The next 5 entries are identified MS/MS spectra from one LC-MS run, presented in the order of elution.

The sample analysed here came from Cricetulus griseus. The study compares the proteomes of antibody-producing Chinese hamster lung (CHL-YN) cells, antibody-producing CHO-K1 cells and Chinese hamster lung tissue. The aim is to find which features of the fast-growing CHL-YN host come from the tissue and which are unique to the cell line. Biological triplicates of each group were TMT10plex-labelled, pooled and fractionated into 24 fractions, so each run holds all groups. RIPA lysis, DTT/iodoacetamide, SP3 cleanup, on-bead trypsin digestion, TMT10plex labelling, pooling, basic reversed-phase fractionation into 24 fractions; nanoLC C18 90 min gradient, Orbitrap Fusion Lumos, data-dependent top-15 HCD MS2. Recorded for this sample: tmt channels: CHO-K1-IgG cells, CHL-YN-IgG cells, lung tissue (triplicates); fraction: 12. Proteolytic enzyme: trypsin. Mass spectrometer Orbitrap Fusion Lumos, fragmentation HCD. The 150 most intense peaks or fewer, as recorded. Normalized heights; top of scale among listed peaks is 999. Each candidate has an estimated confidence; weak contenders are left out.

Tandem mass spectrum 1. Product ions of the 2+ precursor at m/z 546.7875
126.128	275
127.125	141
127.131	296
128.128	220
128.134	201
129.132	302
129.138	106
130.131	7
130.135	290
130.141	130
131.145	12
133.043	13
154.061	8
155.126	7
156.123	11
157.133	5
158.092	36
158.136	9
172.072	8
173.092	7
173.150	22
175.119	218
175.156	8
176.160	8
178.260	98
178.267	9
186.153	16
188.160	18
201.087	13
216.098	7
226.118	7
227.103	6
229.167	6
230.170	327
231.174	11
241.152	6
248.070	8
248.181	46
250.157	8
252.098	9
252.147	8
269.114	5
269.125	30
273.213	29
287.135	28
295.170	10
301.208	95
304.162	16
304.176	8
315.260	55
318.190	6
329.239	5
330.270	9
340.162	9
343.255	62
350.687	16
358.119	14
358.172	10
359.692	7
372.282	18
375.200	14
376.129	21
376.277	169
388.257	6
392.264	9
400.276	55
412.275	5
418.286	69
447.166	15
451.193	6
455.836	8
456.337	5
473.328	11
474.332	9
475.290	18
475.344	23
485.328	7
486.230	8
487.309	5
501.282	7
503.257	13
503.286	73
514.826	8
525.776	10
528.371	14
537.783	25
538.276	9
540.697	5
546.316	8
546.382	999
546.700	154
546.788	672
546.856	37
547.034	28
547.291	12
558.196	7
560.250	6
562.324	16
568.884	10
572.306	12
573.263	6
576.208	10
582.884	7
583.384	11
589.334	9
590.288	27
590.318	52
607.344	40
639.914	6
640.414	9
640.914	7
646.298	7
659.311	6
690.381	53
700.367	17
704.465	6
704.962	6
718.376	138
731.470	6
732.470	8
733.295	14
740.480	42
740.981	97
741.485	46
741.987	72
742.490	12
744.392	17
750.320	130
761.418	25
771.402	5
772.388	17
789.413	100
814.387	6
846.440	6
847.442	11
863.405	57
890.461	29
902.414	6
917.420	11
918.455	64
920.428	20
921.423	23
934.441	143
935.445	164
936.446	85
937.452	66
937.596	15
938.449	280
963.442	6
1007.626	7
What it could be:
* (tmt)-IC(cam)SQAER, probability 99%
Modified residues: a TMT 6/10/11-plex tag on the N-terminus and carbamidomethylation on C2
Mass error: +0.7 ppm
Share of listed intensity explained: 55%
Cleavages seen: 6 of 6
Protein: Paired amphipathic helix protein Sin3a (Sin3a, G3H0F0)
Protein positions: 910-916
Protein's organism: Cricetulus griseus
Labelled peaks: 546.788 = precursor^2+, 230.170 = tag ion, 129.132 = reporter ion, 127.131 = reporter ion, 130.135 = reporter ion, 126.128 = reporter ion, 128.128 = reporter ion, 175.119 = y1, 128.134 = reporter ion, 127.125 = reporter ion, 718.376 = b4, 130.141 = reporter ion, 750.320 = y6, 129.138 = reporter ion, 789.413 = b5, 503.286 = b2, 918.455 = b6, 343.255 = b1, 315.260 = a1, 690.381 = a4, 590.318 = b3, 158.092 = y1-17, 890.461 = a6, 287.135 = y2-17, 590.288 = y5, 537.783 = precursor-18^2+, 761.418 = a5, 376.129 = internal C(cam)SQ, 475.290 = a2, 772.388 = b5-17, 700.367 = b4-18, 562.324 = a3, 304.162 = y2, 447.166 = internal C(cam)SQA, 358.119 = internal C(cam)SQ-18, 375.200 = y3, 733.295 = y6-17, 133.043 = imm C(cam), 503.257 = y4, 547.291 = precursor^2+ 13C, 572.306 = b3-18, 131.145 = reporter ion, 231.174 = tag ion 13C, 358.172 = y3-17, 538.276 = precursor-17^2+, 486.230 = y4-17, 130.131 = reporter ion, 573.263 = y5-17, 771.402 = b5-18

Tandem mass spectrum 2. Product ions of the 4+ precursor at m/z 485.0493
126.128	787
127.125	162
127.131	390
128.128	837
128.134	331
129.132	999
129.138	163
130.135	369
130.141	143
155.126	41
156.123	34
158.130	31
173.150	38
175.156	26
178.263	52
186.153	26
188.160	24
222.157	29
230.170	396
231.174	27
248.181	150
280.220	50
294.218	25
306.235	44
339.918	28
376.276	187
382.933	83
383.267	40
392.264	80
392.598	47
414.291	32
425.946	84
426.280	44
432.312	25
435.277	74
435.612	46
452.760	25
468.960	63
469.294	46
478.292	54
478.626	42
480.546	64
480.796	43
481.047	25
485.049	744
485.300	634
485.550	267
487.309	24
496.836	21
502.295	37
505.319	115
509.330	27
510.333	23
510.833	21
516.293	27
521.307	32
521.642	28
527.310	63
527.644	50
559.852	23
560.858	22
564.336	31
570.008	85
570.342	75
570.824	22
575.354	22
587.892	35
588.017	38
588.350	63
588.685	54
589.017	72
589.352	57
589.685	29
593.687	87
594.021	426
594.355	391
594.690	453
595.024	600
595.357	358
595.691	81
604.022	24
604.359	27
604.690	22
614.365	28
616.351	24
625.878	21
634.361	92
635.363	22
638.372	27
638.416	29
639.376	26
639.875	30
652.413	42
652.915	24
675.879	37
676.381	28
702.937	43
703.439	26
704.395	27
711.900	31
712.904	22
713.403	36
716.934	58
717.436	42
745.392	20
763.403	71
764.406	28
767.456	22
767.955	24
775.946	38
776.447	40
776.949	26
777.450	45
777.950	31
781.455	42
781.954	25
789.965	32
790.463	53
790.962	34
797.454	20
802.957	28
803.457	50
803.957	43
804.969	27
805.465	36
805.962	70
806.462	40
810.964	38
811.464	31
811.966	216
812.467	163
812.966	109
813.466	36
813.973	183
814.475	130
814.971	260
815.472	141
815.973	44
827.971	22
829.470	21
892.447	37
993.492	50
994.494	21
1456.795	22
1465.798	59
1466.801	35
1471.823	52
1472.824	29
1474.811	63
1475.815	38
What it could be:
* (tmt)-K(tmt)K(tmt)TEEEEK(tmt), probability 99%
Modified residues: a TMT 6/10/11-plex tag on the N-terminus, a TMT 6/10/11-plex tag on K1, a TMT 6/10/11-plex tag on K2 and a TMT 6/10/11-plex tag on K8
Mass error: +1.5 ppm
Share of listed intensity explained: 53%
Cleavages seen: 7 of 7
Labelled peaks: 129.132 = reporter ion, 128.128 = reporter ion, 126.128 = reporter ion, 485.049 = precursor^4+, 485.300 = precursor^4+ 13C, 230.170 = tag ion, 127.131 = reporter ion, 130.135 = reporter ion, 128.134 = reporter ion, 485.550 = precursor^4+ 13C2, 376.276 = y1, 129.138 = reporter ion, 127.125 = reporter ion, 130.141 = reporter ion, 505.319 = y2, 634.361 = y3, 392.264 = b4^3+, 435.277 = b5^3+, 763.403 = y4, 480.546 = precursor-18^4+, 716.934 = b6^2+, 478.292 = b6^3+, 993.492 = y6, 392.598 = b4^3+ 13C, 435.612 = b5^3+ 13C, 480.796 = precursor-17^4+, 652.413 = b5^2+, 478.626 = b6^3+ 13C, 781.455 = b7^2+, 717.436 = b6^2+ 13C, 675.879 = y7^2+, 892.447 = y5, 587.892 = b4^2+, 521.307 = b7^3+, 764.406 = y4 13C, 676.381 = y7^2+ 13C, 521.642 = b7^3+ 13C, 231.174 = tag ion 13C, 781.954 = b7^2+ 13C, 481.047 = precursor-17^4+ 13C, 294.218 = b1^2+, 652.915 = b5^2+ 13C, 487.309 = y2-18, 616.351 = y3-18, 635.363 = y3 13C, 994.494 = y6 13C, 745.392 = y4-18

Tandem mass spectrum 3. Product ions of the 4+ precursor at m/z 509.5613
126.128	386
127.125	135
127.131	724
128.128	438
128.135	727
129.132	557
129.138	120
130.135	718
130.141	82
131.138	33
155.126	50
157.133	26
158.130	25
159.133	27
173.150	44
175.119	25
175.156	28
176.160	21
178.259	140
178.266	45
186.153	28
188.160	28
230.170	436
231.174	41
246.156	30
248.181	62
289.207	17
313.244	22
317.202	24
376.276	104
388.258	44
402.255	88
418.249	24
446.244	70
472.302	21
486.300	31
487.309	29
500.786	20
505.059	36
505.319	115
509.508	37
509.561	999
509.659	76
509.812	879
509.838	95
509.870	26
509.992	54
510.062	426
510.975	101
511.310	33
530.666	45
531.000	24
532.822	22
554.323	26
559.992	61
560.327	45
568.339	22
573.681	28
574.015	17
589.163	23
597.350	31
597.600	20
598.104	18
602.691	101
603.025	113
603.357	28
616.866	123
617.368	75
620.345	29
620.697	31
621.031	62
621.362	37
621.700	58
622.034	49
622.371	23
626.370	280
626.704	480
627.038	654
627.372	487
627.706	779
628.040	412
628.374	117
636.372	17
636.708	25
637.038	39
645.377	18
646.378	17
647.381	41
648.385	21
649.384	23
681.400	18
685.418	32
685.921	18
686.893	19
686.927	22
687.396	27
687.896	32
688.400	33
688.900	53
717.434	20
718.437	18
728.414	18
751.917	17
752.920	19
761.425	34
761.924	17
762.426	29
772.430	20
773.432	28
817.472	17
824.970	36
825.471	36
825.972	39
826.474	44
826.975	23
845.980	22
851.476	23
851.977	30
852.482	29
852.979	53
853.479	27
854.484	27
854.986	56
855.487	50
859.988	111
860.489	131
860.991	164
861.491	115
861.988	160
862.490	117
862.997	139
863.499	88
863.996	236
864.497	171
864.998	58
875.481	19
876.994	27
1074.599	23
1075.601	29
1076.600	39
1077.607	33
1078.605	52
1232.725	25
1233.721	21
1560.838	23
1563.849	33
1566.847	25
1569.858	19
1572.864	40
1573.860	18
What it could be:
* (tmt)-SEK(tmt)PASK(tmt)DEK(tmt), probability 90%
Modified residues: a TMT 6/10/11-plex tag on the N-terminus, a TMT 6/10/11-plex tag on K3, a TMT 6/10/11-plex tag on K7 and a TMT 6/10/11-plex tag on K10
Mass error: +1.4 ppm
Share of listed intensity explained: 46%
Cleavages seen: 8 of 9
Protein: E3 ubiquitin-protein ligase RBBP6 (Rbbp6, A0A9J7FVJ3)
Protein positions: 1120-1129
Protein's organism: Cricetulus griseus
Labelled peaks: 509.561 = precursor^4+, 509.812 = precursor^4+ 13C, 128.135 = reporter ion, 127.131 = reporter ion, 130.135 = reporter ion, 129.132 = reporter ion, 128.128 = reporter ion, 230.170 = tag ion, 126.128 = reporter ion, 127.125 = reporter ion, 616.866 = y7^2+, 129.138 = reporter ion, 505.319 = y2, 376.276 = y1, 402.255 = b3^2+, 130.141 = reporter ion, 617.368 = y7^2+ 13C, 446.244 = b2, 530.666 = y8^3+, 231.174 = tag ion 13C, 505.059 = precursor-18^4+, 131.138 = reporter ion, 486.300 = b5^2+, 487.309 = y2-18, 620.345 = y3, 573.681 = y9^3+, 1232.725 = y7, 418.249 = a2, 317.202 = b1, 531.000 = y8^3+ 13C, 532.822 = y5^2+, 568.339 = y6^2+, 1233.721 = y7 13C, 289.207 = a1, 574.015 = y9^3+ 13C

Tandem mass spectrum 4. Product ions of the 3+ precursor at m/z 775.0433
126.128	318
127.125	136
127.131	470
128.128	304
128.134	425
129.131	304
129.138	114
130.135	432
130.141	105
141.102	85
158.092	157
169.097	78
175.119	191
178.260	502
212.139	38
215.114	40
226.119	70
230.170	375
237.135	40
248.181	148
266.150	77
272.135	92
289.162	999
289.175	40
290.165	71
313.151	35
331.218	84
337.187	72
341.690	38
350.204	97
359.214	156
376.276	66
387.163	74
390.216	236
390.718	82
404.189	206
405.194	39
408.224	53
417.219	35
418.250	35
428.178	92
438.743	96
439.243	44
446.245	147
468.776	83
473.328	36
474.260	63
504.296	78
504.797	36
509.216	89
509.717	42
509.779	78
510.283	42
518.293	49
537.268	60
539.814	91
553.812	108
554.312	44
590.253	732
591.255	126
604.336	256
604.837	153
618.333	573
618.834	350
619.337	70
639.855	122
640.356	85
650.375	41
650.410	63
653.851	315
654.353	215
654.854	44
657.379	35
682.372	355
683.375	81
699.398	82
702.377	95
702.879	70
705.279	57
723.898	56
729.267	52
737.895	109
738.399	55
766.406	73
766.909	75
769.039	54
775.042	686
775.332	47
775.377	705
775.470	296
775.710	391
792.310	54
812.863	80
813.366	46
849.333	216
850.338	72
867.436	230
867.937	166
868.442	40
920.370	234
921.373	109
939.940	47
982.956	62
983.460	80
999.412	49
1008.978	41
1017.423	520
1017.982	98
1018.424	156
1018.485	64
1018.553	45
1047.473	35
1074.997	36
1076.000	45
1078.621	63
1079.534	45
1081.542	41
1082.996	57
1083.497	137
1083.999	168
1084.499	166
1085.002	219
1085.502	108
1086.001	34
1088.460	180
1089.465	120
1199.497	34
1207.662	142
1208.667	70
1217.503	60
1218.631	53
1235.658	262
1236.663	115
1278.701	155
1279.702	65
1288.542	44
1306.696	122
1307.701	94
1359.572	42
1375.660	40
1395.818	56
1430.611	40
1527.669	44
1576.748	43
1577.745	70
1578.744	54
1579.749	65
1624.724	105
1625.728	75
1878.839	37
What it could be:
* (tmt)-ESPRPPAAAEAPAGSDGEDGGR, probability 99%
Modified residues: a TMT 6/10/11-plex tag on the N-terminus
Mass error: +1.8 ppm
Share of listed intensity explained: 81%
Cleavages seen: 18 of 21
Protein: LOW QUALITY PROTEIN: la-related protein 1 isoform X2 (Larp1, A0A8C2MEK4)
Protein positions: 67-88
Protein's organism: Cricetulus griseus
Labelled peaks: 289.162 = y3, 590.253 = y6, 775.377 = precursor^3+ 13C, 775.042 = precursor^3+, 618.333 = b10^2+, 1017.423 = y11, 127.131 = reporter ion, 130.135 = reporter ion, 128.134 = reporter ion, 775.710 = precursor^3+ 13C2, 230.170 = tag ion, 682.372 = b4-17, 618.834 = b10^2+ 13C, 126.128 = reporter ion, 653.851 = b11^2+, 128.128 = reporter ion, 129.131 = reporter ion, 1235.658 = b10, 390.216 = b5-17^2+, 920.370 = y10, 867.436 = b16^2+, 849.333 = y9, 654.353 = b11^2+ 13C, 404.189 = y4, 175.119 = y1, 1088.460 = y12, 867.937 = b16^2+ 13C, 158.092 = y1-17, 359.214 = b1, 1018.424 = y11 13C, 1278.701 = a11, 446.245 = b2, 1207.662 = a10, 127.125 = reporter ion, 591.255 = y6 13C, 1306.696 = b11, 1089.465 = y12 13C, 1236.663 = b10 13C, 129.138 = reporter ion, 921.373 = y10 13C, 737.895 = b13^2+, 553.812 = b9^2+, 1624.724 = y18, 130.141 = reporter ion, 1017.982 = b19^2+, 350.204 = b4^2+, 438.743 = b6-17^2+, 702.377 = b12^2+, 1307.701 = b11 13C, 272.135 = y3-17, 428.178 = internal PAGSD, 509.216 = y11^2+, 141.102 = internal PA-28, 331.218 = a1, 699.398 = b4, 390.718 = b5-17^2+ 13C, 683.375 = b4-17 13C, 983.460 = y21^2+ 13C, 812.863 = y18^2+, 169.097 = internal PA, 509.779 = b8-17^2+, 266.150 = internal PPA, 1625.728 = y18 13C, 766.909 = b14^2+ 13C, 387.163 = y4-17, 766.406 = b14^2+, 850.338 = y9 13C, 337.187 = internal PPAA, 290.165 = y3 13C, 619.337 = b10^2+ 13C2, 226.119 = internal PAG, 1208.667 = a10 13C, 702.879 = b12^2+ 13C, 1279.702 = a11 13C, 1018.485 = b19^2+ 13C, 474.260 = b7-17^2+, 982.956 = y21^2+, 537.268 = internal PPAAAE, 1217.503 = y13, 705.279 = y7, 738.399 = b13^2+ 13C, 769.039 = precursor-18^3+, 792.310 = y8, 1218.631 = b10-17, 408.224 = internal PPAAA, 999.412 = y11-18, 518.293 = b8^2+, 813.366 = y18^2+ 13C, 1018.553 = b8-17, 1527.669 = y17, 439.243 = b6-17^2+ 13C, 1288.542 = y14, 654.854 = b11^2+ 13C2, 554.312 = b9^2+ 13C, 1359.572 = y15, 510.283 = b8-17^2+ 13C, 509.717 = y11^2+ 13C, 1008.978 = b19-18^2+, 215.114 = y2-17, 868.442 = b16^2+ 13C2, 1430.611 = y16, 405.194 = y4 13C, 341.690 = b4-17^2+, 1074.997 = b21^2+, 418.250 = a2, 313.151 = internal PAGS, 1199.497 = y13-18

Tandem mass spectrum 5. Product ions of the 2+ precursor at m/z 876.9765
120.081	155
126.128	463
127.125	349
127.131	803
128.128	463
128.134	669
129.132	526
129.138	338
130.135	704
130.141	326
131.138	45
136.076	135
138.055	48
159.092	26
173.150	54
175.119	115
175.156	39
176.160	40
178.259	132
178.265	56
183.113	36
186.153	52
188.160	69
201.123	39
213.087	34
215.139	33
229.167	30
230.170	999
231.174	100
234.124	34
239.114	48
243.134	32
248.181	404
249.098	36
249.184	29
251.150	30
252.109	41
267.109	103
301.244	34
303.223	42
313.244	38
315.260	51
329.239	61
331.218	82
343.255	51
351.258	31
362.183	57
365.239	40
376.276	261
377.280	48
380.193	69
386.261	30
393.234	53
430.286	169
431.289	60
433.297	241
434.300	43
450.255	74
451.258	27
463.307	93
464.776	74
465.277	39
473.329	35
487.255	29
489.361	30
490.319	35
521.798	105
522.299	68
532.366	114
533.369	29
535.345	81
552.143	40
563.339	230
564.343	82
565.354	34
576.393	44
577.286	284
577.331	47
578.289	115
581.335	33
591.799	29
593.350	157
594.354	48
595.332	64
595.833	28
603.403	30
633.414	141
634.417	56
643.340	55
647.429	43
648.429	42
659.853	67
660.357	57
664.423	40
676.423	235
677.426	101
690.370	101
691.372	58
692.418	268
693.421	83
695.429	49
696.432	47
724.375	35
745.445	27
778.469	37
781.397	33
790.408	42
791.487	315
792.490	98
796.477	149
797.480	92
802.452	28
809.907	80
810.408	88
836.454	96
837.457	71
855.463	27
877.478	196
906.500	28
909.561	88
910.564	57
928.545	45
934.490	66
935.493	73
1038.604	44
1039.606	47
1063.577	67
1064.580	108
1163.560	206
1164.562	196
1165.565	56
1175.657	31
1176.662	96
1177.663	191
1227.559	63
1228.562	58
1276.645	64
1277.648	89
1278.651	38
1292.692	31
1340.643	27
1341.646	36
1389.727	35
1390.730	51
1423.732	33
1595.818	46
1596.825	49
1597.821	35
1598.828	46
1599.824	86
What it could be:
* (tmt)-TMDLPFLETSTLR, probability 90%
Modified residues: a TMT 6/10/11-plex tag on the N-terminus
Mass error: +3.1 ppm
Share of listed intensity explained: 44%
Cleavages seen: 6 of 12
Labelled peaks: 230.170 = tag ion, 127.131 = reporter ion, 130.135 = reporter ion, 128.134 = reporter ion, 129.132 = reporter ion, 128.128 = reporter ion, 126.128 = reporter ion, 127.125 = reporter ion, 129.138 = reporter ion, 130.141 = reporter ion, 577.286 = b3, 120.081 = imm F, 578.289 = b3 13C, 175.119 = y1, 690.370 = b4, 231.174 = tag ion 13C, 1176.662 = y10, 331.218 = b1, 935.493 = b6 13C, 1063.577 = y9, 934.490 = b6, 691.372 = b4 13C, 577.331 = y5, 131.138 = reporter ion, 303.223 = a1, 906.500 = a6
Apparently also in the isolation window: (tmt)-YGIIC(cam)M(ox)EDLIHEIYTVGK(tmt) (3+, m/z 876.80): 376.276 = y1, 433.297 = y2, 450.255 = b2, 532.366 = y3, 563.339 = b3, 633.414 = y4, 676.423 = b4, 796.477 = y5, 836.454 = b5, 909.561 = y6, 1038.604 = y7, 1175.657 = y8, 1227.559 = b8, 1340.643 = b9